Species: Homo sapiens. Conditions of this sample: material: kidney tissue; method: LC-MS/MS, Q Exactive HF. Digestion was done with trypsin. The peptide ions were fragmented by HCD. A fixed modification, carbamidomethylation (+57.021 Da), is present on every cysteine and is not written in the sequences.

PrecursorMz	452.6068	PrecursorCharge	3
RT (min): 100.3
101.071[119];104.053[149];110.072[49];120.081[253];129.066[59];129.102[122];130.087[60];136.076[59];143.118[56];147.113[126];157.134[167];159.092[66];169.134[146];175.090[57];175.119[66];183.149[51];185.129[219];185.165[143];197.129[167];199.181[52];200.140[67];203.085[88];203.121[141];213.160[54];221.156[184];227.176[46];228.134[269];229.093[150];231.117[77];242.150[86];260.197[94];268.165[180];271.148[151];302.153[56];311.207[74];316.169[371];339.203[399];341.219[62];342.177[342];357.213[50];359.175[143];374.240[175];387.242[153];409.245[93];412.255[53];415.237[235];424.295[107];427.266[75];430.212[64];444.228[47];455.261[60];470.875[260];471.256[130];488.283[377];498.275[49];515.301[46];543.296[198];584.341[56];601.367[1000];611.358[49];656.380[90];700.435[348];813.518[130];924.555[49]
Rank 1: LAMVQLVLNNLK
Reliability: 99%
Modified residues: none | Elemental formula: C61H110N16O16S | Theoretical neutral mass: 1354.8006 Da | Share of listed intensity explained: 69% | Bond coverage: 10 of 11 | From protein: DmX-like protein 1 (DMXL1, Q9Y485) | Order taken from the database: L1-A2
Assigned peaks: Imm-Q 101.071, Imm-M 104.053, y1-H2O 129.102, y1-NH3 130.087, y1 147.113, a2 157.134, AM-CO internal 175.090, b2 185.129, LV-CO internal 185.165, VQ-CO internal 200.140, AM internal 203.085, MV-CO internal 203.121, LV internal 213.160, VQ internal 228.134, NN internal 229.093, MV internal 231.117, QL internal 242.150, y2 260.197, AMV internal 302.153, b3 316.169, VQL internal 341.219, LNN internal 342.177, y3-NH3 357.213, MVQ internal 359.175, y3 374.240, a4 387.242, b4 415.237, AMVQ internal 430.212, LNNL internal 455.261, y4-NH3 471.256, y4 488.283, a5 515.301, b5 543.296, y5-NH3 584.341, y5 601.367, b6 656.380, y6 700.435, y7 813.518, y8-NH3 924.555